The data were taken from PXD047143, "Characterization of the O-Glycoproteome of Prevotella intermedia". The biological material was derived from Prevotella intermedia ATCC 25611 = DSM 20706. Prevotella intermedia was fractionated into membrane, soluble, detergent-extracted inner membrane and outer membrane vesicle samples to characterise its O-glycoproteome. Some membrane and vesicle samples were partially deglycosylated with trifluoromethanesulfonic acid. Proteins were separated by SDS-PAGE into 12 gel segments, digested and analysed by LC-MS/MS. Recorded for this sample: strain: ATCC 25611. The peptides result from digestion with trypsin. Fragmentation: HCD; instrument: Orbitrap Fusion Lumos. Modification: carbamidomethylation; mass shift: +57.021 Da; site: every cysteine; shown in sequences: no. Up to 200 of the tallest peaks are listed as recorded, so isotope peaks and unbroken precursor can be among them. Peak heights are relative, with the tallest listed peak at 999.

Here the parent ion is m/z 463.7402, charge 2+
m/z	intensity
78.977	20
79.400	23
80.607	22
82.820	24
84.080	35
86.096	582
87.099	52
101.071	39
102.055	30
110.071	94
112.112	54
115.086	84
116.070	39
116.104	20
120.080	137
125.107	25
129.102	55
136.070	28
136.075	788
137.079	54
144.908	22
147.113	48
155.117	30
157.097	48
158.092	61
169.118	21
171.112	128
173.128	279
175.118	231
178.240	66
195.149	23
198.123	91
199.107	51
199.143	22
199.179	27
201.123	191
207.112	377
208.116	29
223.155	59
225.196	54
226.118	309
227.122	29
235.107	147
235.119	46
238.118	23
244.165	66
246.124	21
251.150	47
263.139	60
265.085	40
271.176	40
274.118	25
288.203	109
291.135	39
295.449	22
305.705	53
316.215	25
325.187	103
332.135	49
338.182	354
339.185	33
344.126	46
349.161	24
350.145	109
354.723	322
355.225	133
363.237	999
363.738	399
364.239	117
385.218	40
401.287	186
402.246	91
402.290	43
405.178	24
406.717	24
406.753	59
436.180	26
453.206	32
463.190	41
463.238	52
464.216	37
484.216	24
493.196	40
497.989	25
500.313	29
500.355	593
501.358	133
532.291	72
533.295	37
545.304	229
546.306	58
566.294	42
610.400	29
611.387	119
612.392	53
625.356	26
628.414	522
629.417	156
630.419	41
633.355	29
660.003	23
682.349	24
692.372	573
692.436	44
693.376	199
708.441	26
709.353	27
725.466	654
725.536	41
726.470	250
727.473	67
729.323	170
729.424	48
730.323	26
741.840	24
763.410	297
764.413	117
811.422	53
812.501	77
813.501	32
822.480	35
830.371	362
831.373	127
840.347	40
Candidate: YAFE[+14.0157]NLR
ID confidence: 90%
Lower-ranked matches: none in contention
Modifications: methylation on E4; Formula: C43H63N11O12; Monoisotopic mass: 925.4658 Da; Error: +0.1 ppm; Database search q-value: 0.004; Neutral mass: 925.466 Da; Residues the ladder does not order: none
Annotated peaks: 175.12 [y1 +R] | 288.20 [y2 +L] | 402.25 [y3 +N] | 545.30 [y4 +E[+14.0157]] | 692.37 [y5 +F] | 763.41 [y6 +A] | 235.11 [b2 +YA] | 158.09 [y1-17] | 271.18 [y2-17] | 385.22 [y3-17] | 207.11 [a2] | 405.18 [internal FE[+14.0157]N] | 86.10 [imm. L/I] | 120.08 [imm. F] | 136.08 [imm. Y] | 87.10 [imm. L/I isotope] | 137.08 [imm. Y isotope] | 208.12 [a2 isotope] | 546.31 [y4 isotope] | 693.38 [y5 isotope] | 764.41 [y6 isotope]